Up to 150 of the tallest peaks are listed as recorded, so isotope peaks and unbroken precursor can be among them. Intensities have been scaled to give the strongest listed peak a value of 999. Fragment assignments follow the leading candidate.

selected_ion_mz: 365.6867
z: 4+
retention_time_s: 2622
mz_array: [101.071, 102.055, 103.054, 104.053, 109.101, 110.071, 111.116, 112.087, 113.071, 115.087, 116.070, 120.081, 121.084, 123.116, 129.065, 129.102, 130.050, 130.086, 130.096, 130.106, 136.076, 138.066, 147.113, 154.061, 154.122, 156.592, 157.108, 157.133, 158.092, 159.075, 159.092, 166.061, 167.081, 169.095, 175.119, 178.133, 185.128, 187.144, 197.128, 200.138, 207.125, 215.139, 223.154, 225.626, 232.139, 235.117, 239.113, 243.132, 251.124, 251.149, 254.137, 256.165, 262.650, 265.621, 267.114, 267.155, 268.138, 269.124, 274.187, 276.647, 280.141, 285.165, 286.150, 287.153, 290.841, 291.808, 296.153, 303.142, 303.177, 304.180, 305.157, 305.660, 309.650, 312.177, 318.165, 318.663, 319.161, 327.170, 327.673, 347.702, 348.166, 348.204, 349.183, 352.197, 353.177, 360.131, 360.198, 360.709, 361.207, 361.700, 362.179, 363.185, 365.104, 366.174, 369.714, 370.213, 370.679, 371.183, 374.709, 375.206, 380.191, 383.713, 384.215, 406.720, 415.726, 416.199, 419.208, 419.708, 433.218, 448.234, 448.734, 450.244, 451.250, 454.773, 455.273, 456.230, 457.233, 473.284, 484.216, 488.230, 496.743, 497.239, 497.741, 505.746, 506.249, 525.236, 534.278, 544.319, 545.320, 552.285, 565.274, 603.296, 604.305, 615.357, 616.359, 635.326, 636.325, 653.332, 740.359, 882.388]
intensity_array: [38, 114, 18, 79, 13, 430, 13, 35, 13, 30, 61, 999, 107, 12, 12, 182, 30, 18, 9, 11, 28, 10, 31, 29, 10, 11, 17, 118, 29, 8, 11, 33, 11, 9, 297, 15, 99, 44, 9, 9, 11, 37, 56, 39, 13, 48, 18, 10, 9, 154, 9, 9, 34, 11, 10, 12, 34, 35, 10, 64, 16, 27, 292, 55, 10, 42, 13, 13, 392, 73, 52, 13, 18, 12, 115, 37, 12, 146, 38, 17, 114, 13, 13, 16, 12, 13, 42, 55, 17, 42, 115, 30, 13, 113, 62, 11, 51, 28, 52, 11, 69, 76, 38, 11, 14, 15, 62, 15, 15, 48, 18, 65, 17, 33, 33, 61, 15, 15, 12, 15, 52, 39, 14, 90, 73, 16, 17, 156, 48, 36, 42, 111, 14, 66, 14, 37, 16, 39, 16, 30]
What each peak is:
* 175.119 = y1 +R
* 303.177 = y2 +Q
* 450.244 = y3 +F
* 225.626 = y3 2+
* 565.274 = y4 +D
* 552.285 = b5
* 276.647 = b5 2+
* 653.332 = b6 +T
* 327.170 = b6 2+
* 383.713 = b7 2+ +L
* 448.234 = b8 2+ +E
* 505.746 = b9 2+ +D
* 157.108 = y1-H2O
* 158.092 = y1-NH3
* 285.165 = y2-H2O
* 286.150 = y2-NH3
* 433.218 = y3-NH3
* 169.095 = b2-NH3
* 534.278 = b5-H2O
* 268.138 = b5-NH3 2+
* 635.326 = b6-H2O
* 318.165 = b6-H2O 2+
* 374.709 = b7-H2O 2+
* 496.743 = b9-H2O 2+
* 187.144 = int. TL-CO
* 197.128 = int. TL-H2O
* 215.139 = int. TL
* 239.113 = int. TH
* 243.132 = int. LE
* 352.197 = int. HTL
* 101.071 = imm(Q)
* 102.055 = imm(E)
* 110.071 = imm(H)
* 112.087 = imm(R-NH3)
* 120.081 = imm(F)
* 121.084 = imm(F) isotope
* 287.153 = y2-NH3 isotope
* 304.180 = y2 isotope
* 318.663 = b6-H2O 2+ isotope
* 327.673 = b6 2+ isotope
* 384.215 = b7 2+ isotope
* 448.734 = b8 2+ isotope
* 451.250 = y3 isotope
* 506.249 = b9 2+ isotope
* 636.325 = b6-H2O isotope
Shortlist: {"KGQTHTLEDFQR": 0.99}
Monoisotopic mass: 1458.7215 Da
Bonds covered: 7 of 11
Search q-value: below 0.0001
From protein: 3-hydroxyacyl-CoA dehydrogenase type-2 (HSD17B10, Q99714)
Protein's organism: Homo sapiens
Neutral mass: 1458.718 Da
Probable second peptide in the scan: HLEMNPHFGSHR (4+), giving b2 251.149, y2 312.177, b3 380.191, y4 456.230, y5 603.296, y6 740.359

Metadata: Species in the dataset: Homo sapiens and Mus musculus. The sample: material: iPSC-derived cardiomyocytes; time: day 105 of differentiation; extract: mitochondria-enriched protein extract. Cleavage enzyme: trypsin. The measurements were made on Q Exactive.